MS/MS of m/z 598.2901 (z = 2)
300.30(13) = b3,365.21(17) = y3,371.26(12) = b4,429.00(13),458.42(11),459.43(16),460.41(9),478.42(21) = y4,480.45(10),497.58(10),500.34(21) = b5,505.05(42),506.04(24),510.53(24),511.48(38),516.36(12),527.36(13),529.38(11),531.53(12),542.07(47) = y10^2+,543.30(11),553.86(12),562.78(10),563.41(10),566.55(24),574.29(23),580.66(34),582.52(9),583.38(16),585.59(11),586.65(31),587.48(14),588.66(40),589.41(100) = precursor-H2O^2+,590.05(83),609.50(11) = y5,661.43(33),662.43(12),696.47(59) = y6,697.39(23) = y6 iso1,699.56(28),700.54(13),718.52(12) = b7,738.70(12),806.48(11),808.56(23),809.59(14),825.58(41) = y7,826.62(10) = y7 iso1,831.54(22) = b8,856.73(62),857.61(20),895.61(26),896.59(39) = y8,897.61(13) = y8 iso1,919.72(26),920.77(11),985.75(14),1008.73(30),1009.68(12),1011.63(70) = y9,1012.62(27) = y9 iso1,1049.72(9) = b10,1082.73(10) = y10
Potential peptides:
  LADAESMLAM[Oxidation]K (high)
PTMs: oxidation on M10; Formula: C49H86N12O18S2; Calculated mass: 1194.5624 Da; Mass error: +2.7 ppm; Cleavages seen: 9 of 10; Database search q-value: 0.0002

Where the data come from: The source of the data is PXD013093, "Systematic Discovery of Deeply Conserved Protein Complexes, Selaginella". Source organism: Selaginella moellendorffii. The sample was digested using trypsin. Data were collected on Orbitrap Fusion Lumos. MS2 resolution: low (0.5 m/z tolerance).